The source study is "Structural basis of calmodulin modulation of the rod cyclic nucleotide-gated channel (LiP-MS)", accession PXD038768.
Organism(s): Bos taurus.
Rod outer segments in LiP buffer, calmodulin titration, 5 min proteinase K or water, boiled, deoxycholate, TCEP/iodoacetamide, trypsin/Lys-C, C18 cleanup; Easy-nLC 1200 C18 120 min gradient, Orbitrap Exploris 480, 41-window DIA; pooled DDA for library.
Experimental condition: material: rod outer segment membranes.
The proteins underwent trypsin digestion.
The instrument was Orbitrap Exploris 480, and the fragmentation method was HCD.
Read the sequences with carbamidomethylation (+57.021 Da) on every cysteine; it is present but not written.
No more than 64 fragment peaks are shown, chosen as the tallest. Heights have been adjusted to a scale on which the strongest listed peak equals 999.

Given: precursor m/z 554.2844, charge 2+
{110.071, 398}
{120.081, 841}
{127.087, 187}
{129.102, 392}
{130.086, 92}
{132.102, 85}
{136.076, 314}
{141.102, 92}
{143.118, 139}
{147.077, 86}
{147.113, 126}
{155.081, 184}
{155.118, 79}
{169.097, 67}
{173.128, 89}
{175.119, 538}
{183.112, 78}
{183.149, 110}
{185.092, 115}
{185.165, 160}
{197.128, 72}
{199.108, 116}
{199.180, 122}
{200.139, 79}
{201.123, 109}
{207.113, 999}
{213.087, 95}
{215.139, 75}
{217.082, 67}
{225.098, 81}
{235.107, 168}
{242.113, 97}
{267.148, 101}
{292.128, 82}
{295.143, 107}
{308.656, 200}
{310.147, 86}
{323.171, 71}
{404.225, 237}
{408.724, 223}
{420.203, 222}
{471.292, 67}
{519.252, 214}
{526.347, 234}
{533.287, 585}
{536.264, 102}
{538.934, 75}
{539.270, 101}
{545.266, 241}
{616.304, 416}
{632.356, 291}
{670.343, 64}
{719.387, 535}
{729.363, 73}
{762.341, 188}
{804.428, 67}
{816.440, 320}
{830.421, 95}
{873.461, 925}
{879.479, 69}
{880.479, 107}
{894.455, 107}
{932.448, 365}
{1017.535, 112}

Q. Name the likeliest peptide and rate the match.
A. SFGPSVIMNR
Probability correct: 99%

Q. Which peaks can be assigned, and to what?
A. {"imm(F)": 120.081, "int(GP-CO)": 127.087, "int(GP)": 155.081, "y1": 175.119, "int(PS)": 185.092, "a2": 207.113, "b2": 235.107, "int(GPS)": 242.113, "b3": 292.128, "y7^2": 408.724, "y3": 420.203, "y4": 533.287, "y5": 632.356, "y6": 719.387, "y7": 816.440, "y8": 873.461}